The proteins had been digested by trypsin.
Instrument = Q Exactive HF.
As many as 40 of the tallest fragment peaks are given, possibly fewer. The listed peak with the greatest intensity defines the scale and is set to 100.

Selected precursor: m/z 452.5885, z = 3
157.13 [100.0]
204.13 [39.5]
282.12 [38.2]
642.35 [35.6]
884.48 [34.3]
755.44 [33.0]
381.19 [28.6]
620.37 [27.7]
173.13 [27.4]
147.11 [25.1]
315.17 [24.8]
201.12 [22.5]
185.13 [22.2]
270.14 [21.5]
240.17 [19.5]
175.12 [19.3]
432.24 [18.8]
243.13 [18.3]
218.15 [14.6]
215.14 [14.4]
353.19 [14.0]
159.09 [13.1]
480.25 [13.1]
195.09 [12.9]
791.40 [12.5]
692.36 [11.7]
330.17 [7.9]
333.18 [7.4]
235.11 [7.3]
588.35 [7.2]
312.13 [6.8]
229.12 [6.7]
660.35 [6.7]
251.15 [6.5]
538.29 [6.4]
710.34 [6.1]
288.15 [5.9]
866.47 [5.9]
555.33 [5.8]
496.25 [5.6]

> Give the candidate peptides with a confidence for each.
ALSSLELSSHLAK
How sure: firm, 99%

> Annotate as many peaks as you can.
y1 (147.11), a2 (157.13), b2 (185.13), y2-17 (201.12), internal-LE-28 (215.14), y2 (218.15), internal-LE (243.13), internal-HL (251.15), internal-LSS-18 (270.14), internal-LSS (288.15), internal-SSH (312.13), internal-SLE (330.17), y5-17 (538.29), y5 (555.33), y6 (642.35), y7 (755.44), y8-18 (866.47), y8 (884.48)

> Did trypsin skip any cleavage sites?
Missed sites: 0.

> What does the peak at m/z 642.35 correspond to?
Peak m/z 642.35 -> y6: the last 6 residues (SSHLAK), charge 1+.

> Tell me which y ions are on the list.
y1, y2, y5, y6, y7 and y8.